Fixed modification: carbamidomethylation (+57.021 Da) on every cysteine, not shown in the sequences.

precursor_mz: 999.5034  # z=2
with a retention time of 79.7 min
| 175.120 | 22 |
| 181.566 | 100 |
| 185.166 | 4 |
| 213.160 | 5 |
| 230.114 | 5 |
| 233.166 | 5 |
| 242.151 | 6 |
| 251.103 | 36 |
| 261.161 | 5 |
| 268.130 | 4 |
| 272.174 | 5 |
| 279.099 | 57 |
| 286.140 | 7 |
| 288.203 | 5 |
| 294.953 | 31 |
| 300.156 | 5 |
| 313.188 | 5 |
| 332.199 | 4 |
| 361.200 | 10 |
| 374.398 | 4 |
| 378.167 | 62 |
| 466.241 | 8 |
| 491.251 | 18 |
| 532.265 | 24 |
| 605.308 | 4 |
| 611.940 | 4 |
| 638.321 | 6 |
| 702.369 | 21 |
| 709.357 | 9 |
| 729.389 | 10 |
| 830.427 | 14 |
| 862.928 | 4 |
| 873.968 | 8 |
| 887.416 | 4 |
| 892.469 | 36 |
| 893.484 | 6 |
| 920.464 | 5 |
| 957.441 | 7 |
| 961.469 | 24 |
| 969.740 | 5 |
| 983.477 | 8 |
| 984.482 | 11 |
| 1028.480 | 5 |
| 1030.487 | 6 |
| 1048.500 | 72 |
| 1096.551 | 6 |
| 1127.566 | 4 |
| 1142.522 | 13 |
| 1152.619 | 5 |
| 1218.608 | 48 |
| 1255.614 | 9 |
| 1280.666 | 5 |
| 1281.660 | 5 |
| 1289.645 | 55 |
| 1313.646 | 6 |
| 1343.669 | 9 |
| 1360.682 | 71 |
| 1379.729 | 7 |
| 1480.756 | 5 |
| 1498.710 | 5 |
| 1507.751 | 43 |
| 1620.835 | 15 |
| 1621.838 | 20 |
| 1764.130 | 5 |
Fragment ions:
175.120	y1
361.200	y2
532.265	y4
702.369	y5
830.427	y6
961.469	y7
1048.500	y8
1218.608	y9
1289.645	y10
1360.682	y11
1507.751	y12
1620.835	y13
279.099	b2
378.167	b3
491.251	b4
638.321	b5
709.357	b6
1030.487	y8-H2O
251.103	a2
185.166	int VL-CO
213.160	int VL
233.166	int LF-CO
242.151	int AK[+42.0106]
261.161	int LF
313.188	int AAK[+42.0106]
332.199	int LFA
1621.838	y13 M+1
ID: DYVLFAAK[+42.0106]SMQK[+42.0106]GNWR
Probability correct: 90%
Competing matches: none found
Mods: acetylation on K8 and acetylation on K12 | Bonds covered: 13 of 15 | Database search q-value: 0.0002 | Species: Saccharomyces cerevisiae | Precursor neutral mass: 1996.992 Da

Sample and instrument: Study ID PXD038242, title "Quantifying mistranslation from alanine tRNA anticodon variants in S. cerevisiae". Sample: Saccharomyces cerevisiae. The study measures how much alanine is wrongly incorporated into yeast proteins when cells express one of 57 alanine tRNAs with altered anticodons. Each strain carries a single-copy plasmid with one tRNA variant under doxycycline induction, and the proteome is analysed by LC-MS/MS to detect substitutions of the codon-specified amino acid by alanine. Sample details: material: cells; medium: medium lacking leucine and uracil. Proteolytic enzyme: trypsin. Tandem mass spectra were obtained on Orbitrap Eclipse by means of HCD fragmentation.